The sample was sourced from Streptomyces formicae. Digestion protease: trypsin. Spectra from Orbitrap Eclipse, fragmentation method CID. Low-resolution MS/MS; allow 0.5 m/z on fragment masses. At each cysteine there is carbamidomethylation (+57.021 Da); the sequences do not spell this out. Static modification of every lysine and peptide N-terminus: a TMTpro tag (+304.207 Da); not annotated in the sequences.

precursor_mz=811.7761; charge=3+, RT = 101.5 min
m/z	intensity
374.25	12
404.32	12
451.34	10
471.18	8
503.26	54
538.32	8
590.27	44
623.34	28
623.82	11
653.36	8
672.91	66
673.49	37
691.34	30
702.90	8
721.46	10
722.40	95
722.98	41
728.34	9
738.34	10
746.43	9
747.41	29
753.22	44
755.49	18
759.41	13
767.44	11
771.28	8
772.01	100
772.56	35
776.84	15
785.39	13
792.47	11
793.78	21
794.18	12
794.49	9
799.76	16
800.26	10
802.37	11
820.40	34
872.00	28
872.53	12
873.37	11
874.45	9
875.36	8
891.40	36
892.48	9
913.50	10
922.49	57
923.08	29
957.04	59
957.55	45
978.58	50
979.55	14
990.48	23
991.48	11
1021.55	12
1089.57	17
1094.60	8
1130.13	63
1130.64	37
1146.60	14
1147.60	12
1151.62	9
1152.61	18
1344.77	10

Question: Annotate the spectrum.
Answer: {"y3": 374.25, "y4": 503.26, "y5": 590.27, "y6": 691.34, "y7": 820.40, "y8": 891.40, "y9": 990.48, "y10": 1089.57, "y14 2+": 728.34, "b1": 404.32, "b5": 792.47, "b6": 978.58, "b7 2+": 538.32, "b10": 1344.77, "b10 2+": 672.91, "b11 2+": 722.40, "b12 2+": 772.01, "b14 2+": 872.00, "b15 2+": 922.49, "b18 2+": 1094.60, "b19 2+": 1130.13, "y7-H2O": 802.37, "b15-H2O 2+": 913.50, "b16-H2O 2+": 957.04, "b17-H2O 2+": 1021.55, "y8 M+1": 892.48, "b6 M+1": 979.55, "y9 M+1": 991.48}

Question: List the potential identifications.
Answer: VPYAGWPVAVVVAETSEQAR (99%)

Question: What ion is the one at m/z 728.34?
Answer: The m/z 728.34 peak is y14 2+, meaning the last 14 residues (PVAVVVAETSEQAR), charge 2+.

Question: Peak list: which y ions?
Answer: y3, y4, y5, y6, y7, y8, y9, y10 and y14.